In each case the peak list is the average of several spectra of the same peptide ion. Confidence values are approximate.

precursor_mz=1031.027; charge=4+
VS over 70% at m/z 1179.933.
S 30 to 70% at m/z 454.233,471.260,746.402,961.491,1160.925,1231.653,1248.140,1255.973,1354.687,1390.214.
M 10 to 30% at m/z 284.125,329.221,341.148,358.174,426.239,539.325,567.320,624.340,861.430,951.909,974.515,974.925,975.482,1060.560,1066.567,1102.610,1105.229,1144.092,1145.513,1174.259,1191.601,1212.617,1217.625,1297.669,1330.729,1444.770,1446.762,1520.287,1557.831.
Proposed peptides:
- SGVINLGPADSAFLANVAHSAEQWQLNVEKLDAQGIMAR [98%]
Modifications: none; Molecular formula: C180H286N52O57S; Monoisotopic mass: 4120.0800 Da; Intensity explained: 76%; Stretches of unproven order: S1-N5, P8-A12, A21-L26, A33-R39
Identified fragments: {"y7": 746.402, "y8": 861.430, "y9": 974.515, "y10": 1102.610, "y11": 1231.653, "y12": 1330.729, "y13": 1444.770, "y20^2+": 1144.092, "y21^2+": 1212.617, "y22^2+": 1248.140, "y23^2+": 1297.669, "y24^2+": 1354.687, "y25^2+": 1390.214, "y26^2+": 1446.762, "y27^2+": 1520.287, "y32^3+": 1160.925, "y33^3+": 1179.933, "y34^3+": 1217.625, "b5": 471.260, "b20^2+": 961.491, "b5-NH3": 454.233, "b6-NH3": 567.320, "b7-NH3": 624.340, "PAD internal": 284.125, "GPAD internal": 341.148}

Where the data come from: The sample was sourced from Escherichia coli. Fragmentation was done with HCD.